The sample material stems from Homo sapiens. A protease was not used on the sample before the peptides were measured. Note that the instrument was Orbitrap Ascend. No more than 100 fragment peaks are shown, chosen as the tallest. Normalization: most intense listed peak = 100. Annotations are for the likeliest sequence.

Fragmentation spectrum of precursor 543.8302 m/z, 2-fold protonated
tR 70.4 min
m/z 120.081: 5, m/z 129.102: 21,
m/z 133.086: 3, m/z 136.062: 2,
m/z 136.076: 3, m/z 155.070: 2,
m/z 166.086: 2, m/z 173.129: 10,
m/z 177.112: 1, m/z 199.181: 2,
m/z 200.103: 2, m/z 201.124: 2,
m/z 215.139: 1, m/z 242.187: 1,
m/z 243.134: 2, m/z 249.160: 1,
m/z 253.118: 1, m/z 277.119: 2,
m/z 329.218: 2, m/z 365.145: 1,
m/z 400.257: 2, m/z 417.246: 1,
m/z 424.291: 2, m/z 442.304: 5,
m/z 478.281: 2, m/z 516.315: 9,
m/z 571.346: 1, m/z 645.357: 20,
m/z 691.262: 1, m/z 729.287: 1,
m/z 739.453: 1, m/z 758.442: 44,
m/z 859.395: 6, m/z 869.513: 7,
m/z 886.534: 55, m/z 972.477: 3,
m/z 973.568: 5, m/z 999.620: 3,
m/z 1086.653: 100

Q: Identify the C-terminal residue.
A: Leucine or isoleucine, L/I.

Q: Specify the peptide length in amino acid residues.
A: Peptide length = 9 residues.

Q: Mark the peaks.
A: 173.129 = a2, 201.124 = b2, 242.187 = int LK, 243.134 = y2-H2O, 329.218 = b3, 417.246 = y3, 424.291 = b4-H2O, 442.304 = b4, 478.281 = b8^2, 516.315 = y4, 571.346 = b5, 645.357 = y5, 758.442 = y6, 869.513 = y7-NH3, 886.534 = y7, 999.620 = y8, 1086.653 = parent

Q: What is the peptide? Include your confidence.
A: SLKLEVREL
Match confidence: high
Could also be: none

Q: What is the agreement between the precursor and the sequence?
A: Calculated m/z: 543.8295; error: +1.3 ppm.

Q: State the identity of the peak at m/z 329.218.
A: Identity of m/z 329.218: b3 - the first 3 residues (SLK), charge 1+.

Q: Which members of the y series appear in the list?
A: y3, y4, y5, y6, y7 and y8.